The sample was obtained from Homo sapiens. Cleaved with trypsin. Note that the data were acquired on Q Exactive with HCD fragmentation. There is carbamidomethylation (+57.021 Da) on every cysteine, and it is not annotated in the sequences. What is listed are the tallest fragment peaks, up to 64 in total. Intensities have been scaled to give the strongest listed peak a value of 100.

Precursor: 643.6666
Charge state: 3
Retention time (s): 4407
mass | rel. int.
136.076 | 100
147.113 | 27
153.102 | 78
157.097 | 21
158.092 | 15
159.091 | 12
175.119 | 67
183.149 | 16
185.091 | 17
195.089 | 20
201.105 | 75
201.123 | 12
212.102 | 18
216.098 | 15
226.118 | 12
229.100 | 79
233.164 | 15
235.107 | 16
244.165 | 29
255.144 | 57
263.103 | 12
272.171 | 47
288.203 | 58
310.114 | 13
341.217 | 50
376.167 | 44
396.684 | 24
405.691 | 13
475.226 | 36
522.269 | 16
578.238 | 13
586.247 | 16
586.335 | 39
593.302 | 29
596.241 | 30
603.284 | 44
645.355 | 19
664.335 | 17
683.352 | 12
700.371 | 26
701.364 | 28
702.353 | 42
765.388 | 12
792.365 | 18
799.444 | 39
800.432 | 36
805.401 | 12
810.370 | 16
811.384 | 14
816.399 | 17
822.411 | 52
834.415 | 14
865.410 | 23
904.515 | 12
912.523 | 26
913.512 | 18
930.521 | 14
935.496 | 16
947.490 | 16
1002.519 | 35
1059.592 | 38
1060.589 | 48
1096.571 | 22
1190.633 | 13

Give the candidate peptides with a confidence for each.
GHDASQITLALGTAASYPR (99%)

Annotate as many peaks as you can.
136.076: immonium Y, 158.092: y1-NH3, 175.119: y1, 195.089: b2, 255.144: y2-NH3, 272.171: y2, 310.114: b3, 396.684: b8-H2O²⁺, 405.691: b8²⁺, 522.269: y4, 578.238: b6-H2O, 593.302: y5, 596.241: b6, 664.335: y6, 765.388: y7, 792.365: b8-H2O, 810.370: b8, 822.411: y8, 935.496: y9